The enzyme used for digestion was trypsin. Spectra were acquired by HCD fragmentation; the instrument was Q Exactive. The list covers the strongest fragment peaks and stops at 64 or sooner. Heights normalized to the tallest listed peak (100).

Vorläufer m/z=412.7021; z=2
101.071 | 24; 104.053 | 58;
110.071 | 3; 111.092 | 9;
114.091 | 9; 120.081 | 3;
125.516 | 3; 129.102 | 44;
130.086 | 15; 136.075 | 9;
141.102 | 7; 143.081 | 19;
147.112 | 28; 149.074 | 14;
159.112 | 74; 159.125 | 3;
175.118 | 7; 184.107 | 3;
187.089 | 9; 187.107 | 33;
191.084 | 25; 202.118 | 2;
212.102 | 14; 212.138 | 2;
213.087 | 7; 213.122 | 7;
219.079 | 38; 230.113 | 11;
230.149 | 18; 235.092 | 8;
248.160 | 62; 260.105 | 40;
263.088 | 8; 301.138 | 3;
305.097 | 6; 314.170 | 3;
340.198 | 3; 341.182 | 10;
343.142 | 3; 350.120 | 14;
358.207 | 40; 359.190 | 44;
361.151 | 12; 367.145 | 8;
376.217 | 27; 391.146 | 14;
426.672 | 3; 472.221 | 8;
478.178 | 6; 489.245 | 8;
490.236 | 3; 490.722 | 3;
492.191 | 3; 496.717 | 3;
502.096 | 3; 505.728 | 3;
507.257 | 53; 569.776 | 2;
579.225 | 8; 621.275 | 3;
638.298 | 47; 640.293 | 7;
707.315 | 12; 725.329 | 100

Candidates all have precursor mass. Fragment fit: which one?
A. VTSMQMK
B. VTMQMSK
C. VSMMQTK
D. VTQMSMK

Choose C, VSMMQTK.

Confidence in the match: almost certain, 99%
Marked peaks:
101.071: imm Q
104.053: imm M
129.102: y1-H2O
130.086: y1-NH3
147.112: y1
159.112: a2
187.107: b2
191.084: int(SM-CO)
202.118: int(QT-CO)
212.102: int(QT-H2O)
219.079: int(SM)
230.113: int(QT)
230.149: y2-H2O
235.092: int(MM-CO)
248.160: y2
260.105: int(MQ)
263.088: int(MM)
343.142: int(MQT-H2O)
350.120: int(SMM)
358.207: y3-H2O
359.190: y3-NH3
361.151: int(MQT)
376.217: y3
391.146: int(MMQ)
478.178: int(SMMQ)
489.245: y4-H2O
490.236: y4-NH3
492.191: int(MMQT)
507.257: y4
621.275: y5-NH3
638.298: y5
707.315: y6-H2O
725.329: y6